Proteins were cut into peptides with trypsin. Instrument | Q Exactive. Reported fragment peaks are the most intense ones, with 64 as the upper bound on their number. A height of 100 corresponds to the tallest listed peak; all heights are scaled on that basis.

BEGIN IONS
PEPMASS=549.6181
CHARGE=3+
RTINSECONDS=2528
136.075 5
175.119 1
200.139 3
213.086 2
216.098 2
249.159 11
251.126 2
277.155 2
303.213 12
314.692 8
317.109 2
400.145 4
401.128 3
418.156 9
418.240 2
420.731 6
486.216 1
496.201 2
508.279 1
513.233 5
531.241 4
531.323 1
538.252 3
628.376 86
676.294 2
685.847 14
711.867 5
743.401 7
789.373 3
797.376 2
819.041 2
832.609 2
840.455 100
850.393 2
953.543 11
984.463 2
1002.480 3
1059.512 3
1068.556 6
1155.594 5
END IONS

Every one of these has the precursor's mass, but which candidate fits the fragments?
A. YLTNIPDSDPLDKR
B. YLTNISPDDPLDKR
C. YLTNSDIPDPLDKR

The answer is C. Matched b and y ions: 10 for A, 10 for B and 14 for C.

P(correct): 99%
Labelled peaks: imm. Y = 136.075, y1 = 175.119, internal PD = 213.086, internal TN = 216.098, a2 = 249.159, b2 = 277.155, y2 = 303.213, y5++ = 314.692, internal NSD = 317.109, internal TNSD = 418.156, y3 = 418.240, y7++ = 420.731, y4 = 531.323, internal PDPLD = 538.252, y5 = 628.376, b6-H2O = 676.294, y12++ = 685.847, y6 = 743.401, b7-H2O = 789.373, y7 = 840.455, y8 = 953.543, y9 = 1068.556, y10 = 1155.594